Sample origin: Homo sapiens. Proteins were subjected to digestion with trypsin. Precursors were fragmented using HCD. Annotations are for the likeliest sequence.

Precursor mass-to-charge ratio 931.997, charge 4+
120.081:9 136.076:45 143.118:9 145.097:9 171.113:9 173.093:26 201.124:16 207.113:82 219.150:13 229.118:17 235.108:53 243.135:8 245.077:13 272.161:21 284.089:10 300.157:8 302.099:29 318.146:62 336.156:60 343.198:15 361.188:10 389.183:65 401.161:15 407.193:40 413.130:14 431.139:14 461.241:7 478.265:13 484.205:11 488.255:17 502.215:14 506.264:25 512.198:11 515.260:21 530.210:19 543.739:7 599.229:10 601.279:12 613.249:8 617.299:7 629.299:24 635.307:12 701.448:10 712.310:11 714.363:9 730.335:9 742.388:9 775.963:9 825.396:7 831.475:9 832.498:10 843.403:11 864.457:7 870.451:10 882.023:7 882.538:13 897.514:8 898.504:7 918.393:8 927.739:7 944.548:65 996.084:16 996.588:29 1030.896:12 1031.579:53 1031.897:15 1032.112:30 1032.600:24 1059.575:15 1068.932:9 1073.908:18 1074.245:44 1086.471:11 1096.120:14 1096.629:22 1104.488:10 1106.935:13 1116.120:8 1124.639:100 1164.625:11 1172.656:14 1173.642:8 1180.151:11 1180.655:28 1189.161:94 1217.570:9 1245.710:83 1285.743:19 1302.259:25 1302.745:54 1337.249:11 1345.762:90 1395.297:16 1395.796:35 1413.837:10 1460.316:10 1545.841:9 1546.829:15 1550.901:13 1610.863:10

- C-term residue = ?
  Residue: lysine (K).

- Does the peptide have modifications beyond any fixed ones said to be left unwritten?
  No modifications to list.

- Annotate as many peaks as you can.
  y19(2+) 1124.64
y20(2+) 1189.16
y23(2+) 1345.76
y21(2+) 1245.71
a2 207.11
y7 944.55
b4-H2O 389.18
b3-H2O 318.15
b3 336.16
b2 235.11
Y immonium 136.08
y28(3+) isotope 1074.25
b4 407.19
y24(2+) isotope 1395.80
y16(2+) isotope 996.59
internal EGD 302.10
y20-NH3(2+) 1180.66
internal TA 173.09
b5 506.26
y22(2+) 1302.26
y18(2+) isotope 1096.63
internal TAV 272.16
y10 1285.74
y28(3+) 1073.91
internal VE 229.12
b5-H2O 488.26
y16(2+) 996.08
y24(2+) 1395.30
internal SL 201.12
y8 1059.58
internal EGDE 431.14
y9 1172.66
y18(2+) 1096.12
a5 478.27
internal DE 245.08
y29(3+) 1106.94
y12 1550.90
y27(3+) 1030.90
b6 635.31
y20-H2O(2+) 1180.15
y23-NH3(2+) 1337.25
y5 701.45
b11-H2O 1104.49
internal EGD-H2O 284.09
y13(2+) 832.50
y11 1413.84
internal AV 171.11
y12(2+) 775.96
y27(2+) 1545.84
internal AV-CO 143.12
b12-H2O 1217.57
internal TA-CO 145.10
internal LE 243.14
internal AVE 300.16
y19-NH3(2+) 1116.12
y23(3+) 897.51
b9-H2O 918.39
precursor-NH3(4+) 927.74
b6-H2O 617.30
y14(2+) 882.02

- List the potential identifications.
  AYTAVEGDEVSLLEGEAVEVIHKLLDGWWVIRK
Assignment confidence: near certain, 99%